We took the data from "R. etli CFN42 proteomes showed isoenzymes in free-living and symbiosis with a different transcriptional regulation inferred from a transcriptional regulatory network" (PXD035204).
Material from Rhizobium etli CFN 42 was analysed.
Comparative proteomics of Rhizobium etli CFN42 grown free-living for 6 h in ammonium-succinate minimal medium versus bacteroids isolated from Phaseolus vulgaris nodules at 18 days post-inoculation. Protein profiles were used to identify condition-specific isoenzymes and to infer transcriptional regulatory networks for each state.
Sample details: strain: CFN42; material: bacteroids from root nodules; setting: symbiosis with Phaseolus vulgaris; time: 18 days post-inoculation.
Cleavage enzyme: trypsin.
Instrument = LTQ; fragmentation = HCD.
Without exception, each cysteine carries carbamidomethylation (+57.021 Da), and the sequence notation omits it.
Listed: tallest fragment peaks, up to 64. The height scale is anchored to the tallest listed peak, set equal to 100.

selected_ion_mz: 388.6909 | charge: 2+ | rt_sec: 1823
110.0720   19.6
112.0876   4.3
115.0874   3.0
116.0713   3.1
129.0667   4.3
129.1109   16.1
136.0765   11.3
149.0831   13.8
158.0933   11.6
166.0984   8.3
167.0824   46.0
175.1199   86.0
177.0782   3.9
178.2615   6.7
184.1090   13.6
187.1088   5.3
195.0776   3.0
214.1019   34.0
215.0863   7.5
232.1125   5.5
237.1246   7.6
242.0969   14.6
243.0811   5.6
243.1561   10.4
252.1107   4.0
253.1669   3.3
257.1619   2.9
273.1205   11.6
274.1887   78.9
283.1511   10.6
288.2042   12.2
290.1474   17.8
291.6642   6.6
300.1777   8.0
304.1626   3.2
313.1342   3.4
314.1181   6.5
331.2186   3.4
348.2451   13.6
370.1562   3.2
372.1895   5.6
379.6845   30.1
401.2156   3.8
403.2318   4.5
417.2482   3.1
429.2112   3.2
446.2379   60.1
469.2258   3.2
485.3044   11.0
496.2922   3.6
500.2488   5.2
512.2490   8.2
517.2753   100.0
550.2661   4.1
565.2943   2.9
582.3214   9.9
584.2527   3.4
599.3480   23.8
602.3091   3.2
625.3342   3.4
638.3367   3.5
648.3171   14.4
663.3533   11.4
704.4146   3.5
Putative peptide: QMAGVDR, very high, 99%
Calculated mass: 775.3647 Da
Explained intensity: 46%
Cleavages seen: 5 of 6
Precursor neutral mass: 775.367 Da
Assigned peaks: 112.0876: imm(R-NH3), 129.0667: internal-AG, 158.0933: y1-NH3+, 175.1199: y1+, 232.1125: a2+, 242.0969: b2-H2O+, 243.0811: b2-NH3+, 273.1205: y2-NH3+, 290.1474: y2+, 313.1342: b3-H2O+, 314.1181: b3-NH3+, 370.1562: b4-H2O+, 372.1895: y3-NH3+, 379.6845: precursor-H2O++, 429.2112: y4-NH3+, 446.2379: y4+, 469.2258: b5-H2O+, 500.2488: y5-NH3+, 517.2753: y5+, 584.2527: b6-H2O+, 648.3171: y6+